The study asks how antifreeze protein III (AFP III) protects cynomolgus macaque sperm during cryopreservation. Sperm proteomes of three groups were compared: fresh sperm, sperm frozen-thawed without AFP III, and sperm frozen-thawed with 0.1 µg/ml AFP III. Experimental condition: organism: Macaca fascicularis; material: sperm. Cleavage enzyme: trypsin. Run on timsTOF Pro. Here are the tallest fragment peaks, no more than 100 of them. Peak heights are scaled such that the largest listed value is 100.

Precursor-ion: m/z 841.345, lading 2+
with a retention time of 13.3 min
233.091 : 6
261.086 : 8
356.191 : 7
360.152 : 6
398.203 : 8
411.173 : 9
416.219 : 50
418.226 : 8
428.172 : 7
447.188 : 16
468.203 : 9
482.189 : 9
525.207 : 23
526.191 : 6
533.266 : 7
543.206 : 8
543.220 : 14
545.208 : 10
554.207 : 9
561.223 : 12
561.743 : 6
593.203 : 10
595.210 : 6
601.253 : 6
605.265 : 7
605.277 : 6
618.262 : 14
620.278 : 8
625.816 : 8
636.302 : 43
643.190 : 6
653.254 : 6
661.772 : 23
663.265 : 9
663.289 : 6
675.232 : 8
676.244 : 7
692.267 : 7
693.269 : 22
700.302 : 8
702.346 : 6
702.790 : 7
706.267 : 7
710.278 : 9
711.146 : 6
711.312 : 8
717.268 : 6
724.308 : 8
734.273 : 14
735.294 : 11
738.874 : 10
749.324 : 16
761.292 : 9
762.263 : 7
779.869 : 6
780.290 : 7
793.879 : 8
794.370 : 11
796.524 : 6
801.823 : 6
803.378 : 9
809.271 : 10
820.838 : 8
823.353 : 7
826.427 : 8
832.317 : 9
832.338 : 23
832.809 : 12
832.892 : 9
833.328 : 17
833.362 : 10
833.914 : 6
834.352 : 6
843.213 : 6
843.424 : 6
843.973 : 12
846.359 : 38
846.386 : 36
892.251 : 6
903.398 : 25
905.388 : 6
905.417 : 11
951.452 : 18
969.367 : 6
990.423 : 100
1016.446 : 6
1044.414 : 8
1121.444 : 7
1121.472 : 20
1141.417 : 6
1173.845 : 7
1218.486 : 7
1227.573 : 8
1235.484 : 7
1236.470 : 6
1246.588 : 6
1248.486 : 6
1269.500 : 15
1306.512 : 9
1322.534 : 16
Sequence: EMVSNMSGPSGEEEAK (prob. 99%)
Modified residues: none | Share of listed intensity explained: 35% | Backbone bonds with an ion: 9 of 15 | Precursor neutral mass: 1680.675 Da
Fragment ions: [(233.09, "a2"), (261.09, "b2"), (360.15, "b3"), (447.19, "b4"), (543.22, "b5-H2O"), (561.22, "b5"), (605.28, "y5"), (618.26, "y12^2"), (653.25, "y13-NH3^2"), (661.77, "y13^2"), (675.23, "b6-NH3"), (692.27, "b6"), (702.79, "y14-NH3^2"), (711.31, "y14^2"), (749.32, "y7"), (761.29, "b7-H2O"), (762.26, "b7-NH3"), (832.34, "precursor-H2O^2"), (846.39, "y8"), (903.40, "y9"), (990.42, "y10"), (1121.47, "y11"), (1218.49, "y12-NH3"), (1322.53, "y13")]